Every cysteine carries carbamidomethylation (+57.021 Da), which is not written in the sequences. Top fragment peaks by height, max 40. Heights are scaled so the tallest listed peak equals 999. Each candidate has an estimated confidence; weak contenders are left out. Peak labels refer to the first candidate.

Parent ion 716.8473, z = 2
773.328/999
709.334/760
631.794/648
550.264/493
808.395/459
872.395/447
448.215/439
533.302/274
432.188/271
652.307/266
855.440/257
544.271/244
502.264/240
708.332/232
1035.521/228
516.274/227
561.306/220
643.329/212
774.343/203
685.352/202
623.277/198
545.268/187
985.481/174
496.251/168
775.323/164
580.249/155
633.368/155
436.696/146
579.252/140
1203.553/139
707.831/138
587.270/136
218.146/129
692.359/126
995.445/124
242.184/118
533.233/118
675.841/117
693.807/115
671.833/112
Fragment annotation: 579.252 [y4], 773.328 [y6], 872.395 [y7], 985.481 [y8], 550.264 [y9++], 631.794 [y10++], 448.215 [b4], 652.307 [y5-CH4SO], 709.334 [y6-CH4SO], 808.395 [y7-CH4SO], 1035.521 [y9-CH4SO], 623.277 [y10-NH3++], 544.271 [b5-NH3], 708.332 [prec-NH3++]
Suggested sequence: GLYNLVGHQEM[Oxidation]R, 99%
Molecular formula: C61H97N19O19S; Calculated monoisotopic mass: 1431.6929 Da; Matched intensity: 56%; Cleavages seen: 6 of 11; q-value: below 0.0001; Observed mass: 1431.680 Da; Residues the ladder does not order: G1-L2, G7-H8, Q9-R12

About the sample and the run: Proteolytic enzyme: trypsin. Recorded on timsTOF Pro.